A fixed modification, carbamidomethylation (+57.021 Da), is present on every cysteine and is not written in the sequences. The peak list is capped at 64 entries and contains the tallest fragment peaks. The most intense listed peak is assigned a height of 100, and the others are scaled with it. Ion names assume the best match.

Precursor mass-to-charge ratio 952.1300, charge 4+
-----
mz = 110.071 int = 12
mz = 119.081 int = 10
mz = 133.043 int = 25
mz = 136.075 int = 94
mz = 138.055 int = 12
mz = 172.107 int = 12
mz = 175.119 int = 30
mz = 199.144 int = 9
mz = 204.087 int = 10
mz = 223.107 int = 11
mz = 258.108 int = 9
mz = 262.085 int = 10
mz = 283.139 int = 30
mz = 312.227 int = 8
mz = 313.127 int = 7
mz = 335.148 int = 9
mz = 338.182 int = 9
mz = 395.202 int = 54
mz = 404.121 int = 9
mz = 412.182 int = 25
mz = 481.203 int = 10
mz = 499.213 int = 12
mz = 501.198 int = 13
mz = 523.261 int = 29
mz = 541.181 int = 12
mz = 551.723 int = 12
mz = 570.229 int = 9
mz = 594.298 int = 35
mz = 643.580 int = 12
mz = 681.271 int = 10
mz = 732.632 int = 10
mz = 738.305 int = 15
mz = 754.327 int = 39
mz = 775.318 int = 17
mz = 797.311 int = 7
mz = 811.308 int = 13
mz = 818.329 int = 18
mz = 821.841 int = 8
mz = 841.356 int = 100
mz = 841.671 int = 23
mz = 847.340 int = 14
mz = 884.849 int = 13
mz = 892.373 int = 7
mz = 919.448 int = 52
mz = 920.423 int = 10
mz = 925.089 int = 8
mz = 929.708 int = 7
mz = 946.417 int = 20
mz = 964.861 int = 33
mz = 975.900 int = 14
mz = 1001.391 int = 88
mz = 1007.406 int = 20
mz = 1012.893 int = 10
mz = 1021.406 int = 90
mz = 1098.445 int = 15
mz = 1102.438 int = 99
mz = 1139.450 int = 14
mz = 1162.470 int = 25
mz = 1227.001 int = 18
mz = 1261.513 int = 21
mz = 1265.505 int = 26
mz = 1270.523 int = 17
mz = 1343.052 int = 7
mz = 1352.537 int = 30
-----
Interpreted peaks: 175.119 = y1 | 338.182 = y2 | 395.202 = y3 | 523.261 = y4 | 594.298 = y5 | 754.327 = y6 | 841.356 = y7 | 1001.391 = y8 | 501.198 = y8^2 | 1102.438 = y9 | 551.723 = y9^2 | 1265.505 = y10 | 1352.537 = y11 | 404.121 = b3 | 541.181 = b4 | 1139.450 = b9 | 570.229 = b9^2 | 811.308 = b13^2 | 884.849 = b14^2 | 964.861 = b15^2 | 643.580 = b15^3 | 1021.406 = b16^2 | 681.271 = b16^3 | 1098.445 = b18^2 | 732.632 = b18^3 | 1162.470 = b19^2 | 775.318 = b19^3 | 1227.001 = b20^2 | 818.329 = b20^3 | 847.340 = b21^3 | 412.182 = y7-18^2 | 262.085 = b4-18^2 | 1007.406 = b8-17 | 1012.893 = b16-17^2 | 1261.513 = b21-18^2 | 258.108 = internal-QE | 283.139 = internal-PGQ | 499.213 = internal-PGQES | 110.071 = Imm-H | 133.043 = Imm-C(cam) | 136.075 = Imm-Y
Proposed sequence: NECHPERTDGCQHFCLPGQESYTCSCAQGYR with an M+1 precursor (probable, 90%)
Calculated monoisotopic mass: 3803.5028 Da; From protein: Vitamin K-dependent protein Z (PROZ, P22891); Protein positions: 127-157; Taxon: Homo sapiens; Measured neutral mass: 3804.491 Da (M+1 peak); Residues whose order the peaks leave open: N1-C3, P5-D9, G10-H13, P17-G18

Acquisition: The biological material was derived from Homo sapiens. Sample conditions: material: urine; clinical group: healthy; extract: protein fraction (ultrafiltration retentate, digested); fraction: fraction 7-9; method: LC-MS/MS, Q Exactive. Ions fragmented via HCD.